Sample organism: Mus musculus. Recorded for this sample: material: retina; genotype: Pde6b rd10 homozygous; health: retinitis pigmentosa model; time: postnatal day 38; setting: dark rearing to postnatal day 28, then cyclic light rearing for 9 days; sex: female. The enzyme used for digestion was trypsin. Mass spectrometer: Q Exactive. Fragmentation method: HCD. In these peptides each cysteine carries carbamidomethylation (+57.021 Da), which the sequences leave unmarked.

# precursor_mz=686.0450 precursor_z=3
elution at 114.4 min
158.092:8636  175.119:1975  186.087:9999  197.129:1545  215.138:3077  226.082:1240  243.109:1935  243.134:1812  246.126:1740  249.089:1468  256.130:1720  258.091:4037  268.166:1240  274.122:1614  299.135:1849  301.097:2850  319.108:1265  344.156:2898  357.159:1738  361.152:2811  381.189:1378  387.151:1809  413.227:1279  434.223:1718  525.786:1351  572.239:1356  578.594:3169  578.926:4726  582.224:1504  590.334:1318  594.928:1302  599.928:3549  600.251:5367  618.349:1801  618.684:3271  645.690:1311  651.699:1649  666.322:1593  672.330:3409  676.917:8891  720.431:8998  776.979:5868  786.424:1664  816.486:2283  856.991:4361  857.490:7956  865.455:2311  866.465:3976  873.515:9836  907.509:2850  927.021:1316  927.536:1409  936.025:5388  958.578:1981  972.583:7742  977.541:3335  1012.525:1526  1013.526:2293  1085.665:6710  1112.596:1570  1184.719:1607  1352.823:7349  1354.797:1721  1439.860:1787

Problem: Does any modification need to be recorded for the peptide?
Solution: Nope.

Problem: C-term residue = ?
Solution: K, lysine.

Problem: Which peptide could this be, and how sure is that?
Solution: NAGTCLSPAVIVGLLREASK - 99%

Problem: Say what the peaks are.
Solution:
m/z 158.092: a2
m/z 186.087: b2
m/z 226.082: b3-NH3
m/z 243.109: b3
m/z 246.126: int. CL-CO
m/z 256.130: int. SPA
m/z 268.166: int. PAV
m/z 274.122: int. CL
m/z 301.097: int. GTC-H2O
m/z 319.108: int. GTC
m/z 344.156: b4
m/z 361.152: int. CLS
m/z 434.223: y4
m/z 600.251: b6-NH3
m/z 676.917: y13 2+
m/z 720.431: y14 2+
m/z 776.979: y15 2+
m/z 816.486: y7
m/z 856.991: y16 2+
m/z 857.490: y16 2+ iso1
m/z 873.515: y8
m/z 907.509: y17 2+
m/z 927.021: y18-H2O 2+
m/z 936.025: y18 2+
m/z 972.583: y9
m/z 1085.665: y10
m/z 1352.823: y13
m/z 1439.860: y14

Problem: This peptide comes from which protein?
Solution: D-3-phosphoglycerate dehydrogenase (Phgdh, Q61753), residues 365 to 384.